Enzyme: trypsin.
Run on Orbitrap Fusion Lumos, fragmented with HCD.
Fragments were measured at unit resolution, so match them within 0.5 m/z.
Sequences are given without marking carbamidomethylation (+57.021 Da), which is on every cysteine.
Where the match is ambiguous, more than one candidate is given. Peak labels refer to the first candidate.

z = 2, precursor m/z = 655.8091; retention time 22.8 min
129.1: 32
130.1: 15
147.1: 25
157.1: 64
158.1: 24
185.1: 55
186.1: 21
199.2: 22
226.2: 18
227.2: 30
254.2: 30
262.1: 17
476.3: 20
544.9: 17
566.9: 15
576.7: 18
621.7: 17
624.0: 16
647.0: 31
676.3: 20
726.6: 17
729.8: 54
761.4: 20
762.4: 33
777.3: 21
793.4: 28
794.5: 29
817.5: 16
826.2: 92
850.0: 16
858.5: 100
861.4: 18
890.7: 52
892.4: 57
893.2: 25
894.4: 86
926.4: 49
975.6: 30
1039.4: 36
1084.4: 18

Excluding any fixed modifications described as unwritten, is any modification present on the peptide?
Yes, oxidation on M4.

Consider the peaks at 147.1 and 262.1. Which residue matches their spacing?
Taking the difference yields 115.0, in agreement with aspartate (D), residue mass 115.0.

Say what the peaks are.
147.1 (y1 +K) | 262.1 (y2 +D) | 476.3 (y4 +DV) | 676.3 (y6 +TV) | 777.3 (y7 +T) | 892.4 (y8 +D) | 1039.4 (y9 +M(ox)) | 576.7 (y10++ +I) | 129.1 (y1-H2O) | 254.2 (b3-H2O) | 647.0 (prec-H2O++) | 893.2 (y8 iso1)

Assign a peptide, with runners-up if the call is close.
- GTIM(ox)DTTVDVDK - 99%

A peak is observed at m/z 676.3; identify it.
m/z 676.3 is labelled y6, which refers to the last 6 residues (TVDVDK), charge 1+.